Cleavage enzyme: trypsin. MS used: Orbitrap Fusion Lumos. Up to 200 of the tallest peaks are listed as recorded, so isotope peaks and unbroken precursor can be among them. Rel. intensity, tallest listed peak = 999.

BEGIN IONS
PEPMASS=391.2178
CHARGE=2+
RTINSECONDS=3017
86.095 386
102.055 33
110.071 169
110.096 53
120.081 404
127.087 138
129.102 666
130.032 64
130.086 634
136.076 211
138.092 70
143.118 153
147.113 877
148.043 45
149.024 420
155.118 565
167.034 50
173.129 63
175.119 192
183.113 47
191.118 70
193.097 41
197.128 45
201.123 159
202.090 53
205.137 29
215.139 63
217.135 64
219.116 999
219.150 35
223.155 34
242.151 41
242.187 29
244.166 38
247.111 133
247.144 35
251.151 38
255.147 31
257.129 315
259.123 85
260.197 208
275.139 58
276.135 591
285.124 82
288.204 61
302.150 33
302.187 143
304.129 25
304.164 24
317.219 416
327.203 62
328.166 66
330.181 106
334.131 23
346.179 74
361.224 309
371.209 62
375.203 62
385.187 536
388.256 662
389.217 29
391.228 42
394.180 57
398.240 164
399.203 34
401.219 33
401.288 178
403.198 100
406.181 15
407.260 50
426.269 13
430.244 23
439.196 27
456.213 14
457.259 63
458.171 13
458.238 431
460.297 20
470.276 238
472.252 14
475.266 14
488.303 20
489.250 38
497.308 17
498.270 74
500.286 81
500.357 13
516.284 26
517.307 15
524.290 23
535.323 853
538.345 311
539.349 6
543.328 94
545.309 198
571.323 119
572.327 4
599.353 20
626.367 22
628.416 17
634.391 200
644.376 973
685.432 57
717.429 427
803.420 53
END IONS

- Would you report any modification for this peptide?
  Yes. To be listed: oxidation on M1.

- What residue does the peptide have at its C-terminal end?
  The residue is lysine (K).

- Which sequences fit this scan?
  M[+15.9949]VFAGIK (0.99)

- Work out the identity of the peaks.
  147.113 y(1)+; 260.197 y(2)+; 317.219 y(3)+; 388.256 y(4)+; 535.323 y(5)+; 634.391 y(6)+; 247.111 b(2)+; 394.180 b(3)+; 129.102 y(1)-H2O+; 130.086 y(1)-NH3+; 242.187 y(2)-H2O+; 183.113 b(2)-CH4SO+; 330.181 b(3)-CH4SO+; 401.219 b(4)-CH4SO+; 458.238 b(5)-CH4SO+; 571.323 b(6)-CH4SO+; 219.116 a(2)+; 242.151 AGI internal; 276.135 FAG internal; 375.203 VFAG internal; 389.217 FAGI internal; 86.095 Imm-L/I; 120.081 Imm-F; 572.327 b(6)-CH4SO+ isotope